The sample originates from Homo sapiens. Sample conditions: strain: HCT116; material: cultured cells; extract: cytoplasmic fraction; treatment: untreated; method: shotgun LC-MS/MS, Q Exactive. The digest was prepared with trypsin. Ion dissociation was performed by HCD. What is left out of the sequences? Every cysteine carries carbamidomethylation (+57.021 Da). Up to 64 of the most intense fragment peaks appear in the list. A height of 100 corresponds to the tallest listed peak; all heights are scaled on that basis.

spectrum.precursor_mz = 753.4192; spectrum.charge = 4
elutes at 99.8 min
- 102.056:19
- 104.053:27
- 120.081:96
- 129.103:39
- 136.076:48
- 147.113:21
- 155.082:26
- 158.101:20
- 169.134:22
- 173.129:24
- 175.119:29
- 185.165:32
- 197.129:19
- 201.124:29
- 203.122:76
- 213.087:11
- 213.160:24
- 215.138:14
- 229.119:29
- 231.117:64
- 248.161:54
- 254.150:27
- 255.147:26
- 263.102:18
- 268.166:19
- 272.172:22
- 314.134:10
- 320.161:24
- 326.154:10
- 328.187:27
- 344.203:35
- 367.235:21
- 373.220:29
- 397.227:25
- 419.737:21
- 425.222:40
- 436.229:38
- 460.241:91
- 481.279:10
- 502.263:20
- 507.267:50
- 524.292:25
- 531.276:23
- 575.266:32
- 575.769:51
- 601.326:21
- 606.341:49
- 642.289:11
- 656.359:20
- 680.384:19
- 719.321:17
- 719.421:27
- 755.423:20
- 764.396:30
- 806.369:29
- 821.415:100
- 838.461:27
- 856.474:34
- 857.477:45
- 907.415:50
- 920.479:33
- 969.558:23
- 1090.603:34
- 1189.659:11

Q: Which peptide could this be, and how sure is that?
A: KEVVEAVTIVETPPMVVVGIVGYVETPR (very high, 99%)

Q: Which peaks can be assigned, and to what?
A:
ion	m/z
immonium E	102.056
immonium M	104.053
immonium Y	136.076
y1	175.119
y2-NH3	255.147
y2	272.172
internal VGY	320.161
internal PPM	326.154
internal EVV	328.187
y3	373.220
b8-H2O^2	419.737
internal PPMV	425.222
y4	502.263
internal PPMVV	524.292
y5	601.326
b6	656.359
b7	755.423
y6	764.396
y7	821.415
b8-H2O	838.461
b8	856.474
y8	920.479
b9	969.558
y10	1090.603
y11	1189.659

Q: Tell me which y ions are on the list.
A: y1, y2, y3, y4, y5, y6, y7, y8, y10 and y11.

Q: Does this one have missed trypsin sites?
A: Missed cleavage count: 1; located after K1.

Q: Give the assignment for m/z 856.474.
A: m/z 856.474 is identified as b8, representing the first 8 residues (KEVVEAVT), charge 1+.

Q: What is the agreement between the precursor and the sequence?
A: By calculation the m/z is 753.4188, which means an error of +0.5 ppm.